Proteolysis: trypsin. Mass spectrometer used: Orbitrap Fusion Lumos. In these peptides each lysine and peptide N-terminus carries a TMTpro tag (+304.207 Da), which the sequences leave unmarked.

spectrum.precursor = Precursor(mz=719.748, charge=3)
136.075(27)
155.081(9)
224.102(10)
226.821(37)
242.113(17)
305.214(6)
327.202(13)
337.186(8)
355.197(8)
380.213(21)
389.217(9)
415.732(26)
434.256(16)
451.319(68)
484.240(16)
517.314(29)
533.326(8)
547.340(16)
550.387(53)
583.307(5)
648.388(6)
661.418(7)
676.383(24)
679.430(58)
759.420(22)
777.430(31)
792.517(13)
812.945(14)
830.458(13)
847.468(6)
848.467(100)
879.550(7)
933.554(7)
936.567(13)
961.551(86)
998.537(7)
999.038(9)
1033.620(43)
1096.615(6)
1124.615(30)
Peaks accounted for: 451.32 y1, 550.39 y2, 679.43 y3, 792.52 y4, 879.55 y5, 936.57 y6, 1033.62 y7, 517.31 y7++, 434.26 b1, 547.34 b2, 676.38 b3, 777.43 b4, 848.47 b5, 961.55 b6, 1124.62 b7, 661.42 y3-H2O, 759.42 b4-H2O, 830.46 b5-H2O, 648.39 a3, 933.55 a6, 1096.62 a7, 155.08 int(PG), 224.10 int(PGS-H2O), 242.11 int(PGS), 355.20 int(PGSI), 484.24 int(PGSIE), 583.31 int(PGSIEV), 136.08 immonium Y, 305.21 intact tag
Proposed sequence: EIETALYPGSIEVK
Chance of being right: 0.99
Could also be: none found
Chemical formula: C86[13C]14H163N17[15N]4O30
Monoisotopic mass: 2156.2226 Da
Stretches of unproven order: none